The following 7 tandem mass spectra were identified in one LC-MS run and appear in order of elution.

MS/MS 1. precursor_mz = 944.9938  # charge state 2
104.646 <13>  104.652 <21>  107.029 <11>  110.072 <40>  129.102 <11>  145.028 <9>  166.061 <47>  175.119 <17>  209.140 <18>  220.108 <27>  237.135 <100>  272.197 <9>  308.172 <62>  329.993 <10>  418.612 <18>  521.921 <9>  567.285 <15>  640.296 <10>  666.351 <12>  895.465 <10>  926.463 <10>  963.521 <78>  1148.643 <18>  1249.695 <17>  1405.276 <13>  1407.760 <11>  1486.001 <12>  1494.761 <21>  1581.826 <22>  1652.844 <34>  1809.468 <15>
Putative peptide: VHASSGTTGKPTVVGYTAR (firm)
Modified residues: none
Formula: C81H133N25O27
Error: -3.8 ppm
Backbone bonds with an ion: 11 of 18
From protein: Phenylacetate-coenzyme A ligase (paaF, A0ABR4RB17)
Precursor neutral mass: 1887.973 Da
Fragment assignments: 110.072 is immonium H, 175.119 is y1, 209.140 is a2, 237.135 is b2, 308.172 is b3, 567.285 is y5, 640.296 is b7, 666.351 is y6, 895.465 is y18^2, 926.463 is b10, 963.521 is y9, 1148.643 is y11, 1249.695 is y12, 1407.760 is y14, 1494.761 is y15, 1581.826 is y16, 1652.844 is y17

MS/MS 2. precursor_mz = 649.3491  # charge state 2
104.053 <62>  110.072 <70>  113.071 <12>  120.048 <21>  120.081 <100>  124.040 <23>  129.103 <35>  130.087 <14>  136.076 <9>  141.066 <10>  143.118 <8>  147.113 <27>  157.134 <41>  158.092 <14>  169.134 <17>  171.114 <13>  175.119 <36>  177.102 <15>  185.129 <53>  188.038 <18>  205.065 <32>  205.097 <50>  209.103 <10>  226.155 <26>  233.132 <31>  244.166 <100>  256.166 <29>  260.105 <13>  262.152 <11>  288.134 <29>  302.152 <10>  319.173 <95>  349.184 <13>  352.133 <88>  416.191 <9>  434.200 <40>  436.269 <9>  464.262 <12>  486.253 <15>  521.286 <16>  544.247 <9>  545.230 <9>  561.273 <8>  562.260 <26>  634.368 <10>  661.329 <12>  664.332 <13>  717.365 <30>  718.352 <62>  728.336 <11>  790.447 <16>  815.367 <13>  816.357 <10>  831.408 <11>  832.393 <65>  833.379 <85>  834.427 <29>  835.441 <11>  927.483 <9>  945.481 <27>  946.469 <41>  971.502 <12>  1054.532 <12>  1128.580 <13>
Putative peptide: ALAAHGISFGEPK (firm)
Modified residues: none
Formula: C59H92N16O17
Error: +0.8 ppm
Backbone bonds with an ion: 8 of 12
From protein: Dihydrolipoyl dehydrogenase (lpdA_1, A0ABR4REC4)
Precursor neutral mass: 1296.684 Da
Fragment assignments: 110.072 is immonium H, 120.081 is immonium F, 129.103 is y1-18, 130.087 is y1-17, 147.113 is y1, 157.134 is a2, 185.129 is b2, 226.155 is y2-18, 244.166 is y2, 256.166 is b3, 436.269 is a5, 464.262 is b5, 486.253 is y9^2, 521.286 is b6, 634.368 is b7, 664.332 is y6, 971.502 is y9, 1054.532 is b11

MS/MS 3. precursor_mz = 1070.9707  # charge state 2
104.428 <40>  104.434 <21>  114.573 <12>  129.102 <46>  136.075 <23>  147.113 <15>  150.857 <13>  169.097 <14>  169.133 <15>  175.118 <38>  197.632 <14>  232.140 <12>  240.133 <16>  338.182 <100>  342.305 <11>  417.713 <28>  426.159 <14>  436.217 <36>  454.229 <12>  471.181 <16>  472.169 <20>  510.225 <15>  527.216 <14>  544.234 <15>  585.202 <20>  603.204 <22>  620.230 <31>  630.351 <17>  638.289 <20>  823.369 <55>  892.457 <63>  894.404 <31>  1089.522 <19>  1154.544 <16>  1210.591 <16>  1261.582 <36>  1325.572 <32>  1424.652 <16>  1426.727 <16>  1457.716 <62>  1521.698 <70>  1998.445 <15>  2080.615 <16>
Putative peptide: TGTDNMPVGNM(ox)LAGQQGDYR (firm)
Modified residues: oxidation on M11
Formula: C86H137N27O33S2
Error: -2.1 ppm
Backbone bonds with an ion: 10 of 19
From protein: Cell division protein FtsZ (ftsZ, A0ABR4RDJ6)
Precursor neutral mass: 2139.927 Da
Fragment assignments: 136.075 is immonium Y, 175.118 is y1, 338.182 is y2, 471.181 is b5-18, 472.169 is b5-17, 510.225 is y4, 603.204 is b6-17, 620.230 is b6, 638.289 is y5, 823.369 is y7, 894.404 is y8, 1154.544 is y10, 1261.582 is y12-64, 1325.572 is y12, 1424.652 is y13, 1457.716 is y14-64, 1521.698 is y14

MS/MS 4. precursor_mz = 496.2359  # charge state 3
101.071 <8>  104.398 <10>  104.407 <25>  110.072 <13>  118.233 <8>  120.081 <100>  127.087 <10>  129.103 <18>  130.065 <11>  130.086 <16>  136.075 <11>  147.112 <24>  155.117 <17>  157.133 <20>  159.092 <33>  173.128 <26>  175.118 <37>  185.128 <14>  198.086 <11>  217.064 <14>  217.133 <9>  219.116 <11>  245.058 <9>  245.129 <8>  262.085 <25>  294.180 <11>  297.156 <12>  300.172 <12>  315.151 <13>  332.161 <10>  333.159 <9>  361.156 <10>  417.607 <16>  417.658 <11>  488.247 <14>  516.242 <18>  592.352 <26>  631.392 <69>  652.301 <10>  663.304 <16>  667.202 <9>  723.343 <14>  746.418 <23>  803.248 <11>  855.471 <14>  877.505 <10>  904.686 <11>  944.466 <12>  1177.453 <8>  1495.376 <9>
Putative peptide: TREEFTADGWFK (firm)
Modified residues: none
Formula: C68H95N17O21
Error: -2.0 ppm
Backbone bonds with an ion: 6 of 11
From protein: Malonyl-CoA synthase (L490_3206, A0ABR4R9R2)
Precursor neutral mass: 1485.686 Da
Fragment assignments: 120.081 is immonium F, 129.103 is y1-18, 130.086 is y1-17, 147.112 is y1, 159.092 is immonium W, 294.180 is y2, 332.161 is b5^2, 488.247 is a4, 516.242 is b4, 652.301 is y5, 663.304 is b5, 723.343 is y6

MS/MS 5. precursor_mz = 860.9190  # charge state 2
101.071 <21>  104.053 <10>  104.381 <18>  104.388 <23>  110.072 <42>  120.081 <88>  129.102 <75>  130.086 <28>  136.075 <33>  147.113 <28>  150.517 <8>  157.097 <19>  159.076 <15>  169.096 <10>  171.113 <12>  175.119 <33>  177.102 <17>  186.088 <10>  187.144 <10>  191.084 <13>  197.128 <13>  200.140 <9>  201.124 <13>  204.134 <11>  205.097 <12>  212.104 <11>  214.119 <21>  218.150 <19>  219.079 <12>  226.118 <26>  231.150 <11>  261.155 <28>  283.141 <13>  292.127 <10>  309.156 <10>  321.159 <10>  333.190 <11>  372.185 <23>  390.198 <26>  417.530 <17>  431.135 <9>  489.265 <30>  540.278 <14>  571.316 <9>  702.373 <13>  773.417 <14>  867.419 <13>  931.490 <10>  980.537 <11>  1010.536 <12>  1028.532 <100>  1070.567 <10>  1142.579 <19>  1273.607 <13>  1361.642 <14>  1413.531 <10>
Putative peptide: GVGFSMNPASANVVEGGK (firm)
Modified residues: none
Formula: C73H117N21O25S
Error: -0.9 ppm
Backbone bonds with an ion: 13 of 17
From protein: Glutathione hydrolase proenzyme (ggt_3, A0ABR4RF43)
Precursor neutral mass: 1719.823 Da
Fragment assignments: 104.053 is immonium M, 120.081 is immonium F, 129.102 is a2, 130.086 is y1-17, 147.113 is y1, 157.097 is b2, 159.076 is internal-AS, 169.096 is internal-PA, 177.102 is internal-GF-28, 186.088 is internal-AN, 191.084 is internal-SM-28, 204.134 is y2, 205.097 is internal-GF, 212.104 is internal-NP, 214.119 is b3, 219.079 is internal-SM, 261.155 is y3, 283.141 is internal-NPA, 292.127 is internal-GFS, 372.185 is y4-18, 390.198 is y4, 489.265 is y5, 540.278 is internal-PASANV, 702.373 is y7, 773.417 is y8, 931.490 is y10, 1010.536 is y11-18, 1028.532 is y11, 1142.579 is y12, 1273.607 is y13

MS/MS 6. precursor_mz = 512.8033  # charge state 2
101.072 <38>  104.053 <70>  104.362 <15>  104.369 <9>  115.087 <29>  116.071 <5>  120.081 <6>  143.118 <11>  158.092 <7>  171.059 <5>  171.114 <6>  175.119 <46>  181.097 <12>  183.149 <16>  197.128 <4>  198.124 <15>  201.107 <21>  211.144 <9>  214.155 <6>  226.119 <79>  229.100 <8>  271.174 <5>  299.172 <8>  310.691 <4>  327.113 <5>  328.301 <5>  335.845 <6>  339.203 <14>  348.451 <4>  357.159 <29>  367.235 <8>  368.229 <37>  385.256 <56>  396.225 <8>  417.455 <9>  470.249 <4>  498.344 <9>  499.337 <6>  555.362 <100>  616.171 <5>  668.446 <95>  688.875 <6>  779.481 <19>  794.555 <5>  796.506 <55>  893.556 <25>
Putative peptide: MPQLGIPLR (firm)
Modified residues: none
Formula: C46H81N13O11S
Error: +2.1 ppm
Backbone bonds with an ion: 7 of 8
From protein: Glutamate--tRNA ligase (gltX, Q7WFA9)
Precursor neutral mass: 1023.592 Da
Fragment assignments: 101.072 is immonium Q, 104.053 is immonium M, 143.118 is internal-LG-28, 158.092 is y1-17, 171.114 is internal-LG, 175.119 is y1, 183.149 is internal-IP-28, 198.124 is internal-PQ-28, 201.107 is a2, 211.144 is internal-IP, 226.119 is internal-PQ, 229.100 is b2, 271.174 is y2-17, 299.172 is internal-QLG, 339.203 is internal-PQL, 357.159 is b3, 368.229 is y3-17, 385.256 is y3, 396.225 is internal-PQLG, 498.344 is y4, 555.362 is y5, 668.446 is y6, 779.481 is y7-17, 796.506 is y7, 893.556 is y8

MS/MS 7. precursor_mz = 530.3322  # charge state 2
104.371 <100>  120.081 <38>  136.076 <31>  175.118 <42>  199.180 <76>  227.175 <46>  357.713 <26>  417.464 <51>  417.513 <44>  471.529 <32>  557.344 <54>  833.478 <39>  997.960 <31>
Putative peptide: LIYLPIATR (good)
Modified residues: none
Formula: C51H86N12O12
Error: +1.0 ppm
Backbone bonds with an ion: 3 of 8
From protein: ferredoxin--NADP(+) reductase (L490_3561, A0ABR4RK72)
Precursor neutral mass: 1058.650 Da
Fragment assignments: 136.076 is immonium Y, 175.118 is y1, 199.180 is a2, 227.175 is b2, 557.344 is y5, 833.478 is y7

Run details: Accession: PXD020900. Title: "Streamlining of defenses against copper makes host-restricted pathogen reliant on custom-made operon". The sample is from Bordetella bronchiseptica. Conditions of this sample: material: cells; medium: Stainer-Scholte medium. The digesting enzyme was trypsin. The peptides were measured on Q Exactive.